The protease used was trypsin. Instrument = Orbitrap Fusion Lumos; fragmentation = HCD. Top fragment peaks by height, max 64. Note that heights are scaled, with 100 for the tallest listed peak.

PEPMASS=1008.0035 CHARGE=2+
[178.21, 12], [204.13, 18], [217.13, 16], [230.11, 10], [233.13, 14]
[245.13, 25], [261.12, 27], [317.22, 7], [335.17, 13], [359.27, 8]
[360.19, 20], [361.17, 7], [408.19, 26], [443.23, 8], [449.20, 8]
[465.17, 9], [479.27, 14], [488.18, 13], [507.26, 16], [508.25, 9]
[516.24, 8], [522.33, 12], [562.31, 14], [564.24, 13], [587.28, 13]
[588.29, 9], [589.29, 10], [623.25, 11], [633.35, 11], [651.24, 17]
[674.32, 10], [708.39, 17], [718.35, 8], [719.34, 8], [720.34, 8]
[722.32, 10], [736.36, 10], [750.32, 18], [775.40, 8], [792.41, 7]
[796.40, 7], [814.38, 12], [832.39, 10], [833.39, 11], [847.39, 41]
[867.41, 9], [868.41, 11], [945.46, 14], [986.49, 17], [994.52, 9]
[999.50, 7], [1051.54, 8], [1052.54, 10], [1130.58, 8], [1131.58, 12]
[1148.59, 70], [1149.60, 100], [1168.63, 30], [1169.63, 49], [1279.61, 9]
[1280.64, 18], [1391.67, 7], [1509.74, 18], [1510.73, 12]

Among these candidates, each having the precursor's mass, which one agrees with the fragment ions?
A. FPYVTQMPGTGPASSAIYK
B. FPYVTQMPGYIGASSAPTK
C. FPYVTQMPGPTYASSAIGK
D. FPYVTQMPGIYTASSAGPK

It is C, FPYVTQMPGPTYASSAIGK. Matched fragment ions of the b and y series: 9 for A, 9 for B, 13 for C and 9 for D.

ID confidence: near certain
Peak labels:
204.13	y2 +GK
317.22	y3 +I
562.31	y6 +SSA
633.35	y7 +A
994.52	y10 +PTY
1051.54	y11 +G
1148.59	y12 +P
1279.61	y13 +M
245.13	b2 +FP
408.19	b3 +Y
507.26	b4 +V
736.36	b6 +TQ
867.41	b7 +M
1130.58	y12-H2O
1131.58	y12-NH3
718.35	b6-H2O
719.34	b6-NH3
217.13	a2
479.27	a4
999.50	precursor-NH3++
360.19	internal PYV
516.24	internal PGPTY
587.28	internal PGPTYA
589.29	internal PYVTQ
720.34	internal PYVTQM
1052.54	y11 isotope